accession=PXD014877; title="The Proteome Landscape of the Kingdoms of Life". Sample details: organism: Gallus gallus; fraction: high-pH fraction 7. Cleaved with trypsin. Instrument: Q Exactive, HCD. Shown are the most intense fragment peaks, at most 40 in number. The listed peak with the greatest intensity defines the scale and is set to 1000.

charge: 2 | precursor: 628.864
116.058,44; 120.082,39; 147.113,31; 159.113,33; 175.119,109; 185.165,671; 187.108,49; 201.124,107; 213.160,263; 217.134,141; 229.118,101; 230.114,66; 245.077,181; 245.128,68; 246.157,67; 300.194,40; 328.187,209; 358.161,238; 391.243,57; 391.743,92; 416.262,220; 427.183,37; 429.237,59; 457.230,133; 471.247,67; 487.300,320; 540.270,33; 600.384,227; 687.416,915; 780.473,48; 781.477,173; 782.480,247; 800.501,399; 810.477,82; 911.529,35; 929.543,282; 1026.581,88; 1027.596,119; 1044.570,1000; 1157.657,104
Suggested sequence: VLDELSLAGIAR
Conf.: 0.99
Modified residues: none; Bond coverage: 10 of 11; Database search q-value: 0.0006; Measured neutral mass: 1255.713 Da; Order taken from the database: G9-I10
Assignments:
m/z 175.119: y1
m/z 185.165: a2
m/z 201.124: internal LS
m/z 213.160: b2
m/z 229.118: internal LD
m/z 245.077: internal DE
m/z 246.157: y2
m/z 300.194: a3
m/z 328.187: b3
m/z 358.161: internal LDE
m/z 416.262: y4
m/z 429.237: a4
m/z 457.230: b4
m/z 471.247: internal LDEL
m/z 487.300: y5
m/z 600.384: y6
m/z 687.416: y7
m/z 800.501: y8
m/z 911.529: y9-H2O
m/z 929.543: y9
m/z 1044.570: y10
m/z 1157.657: y11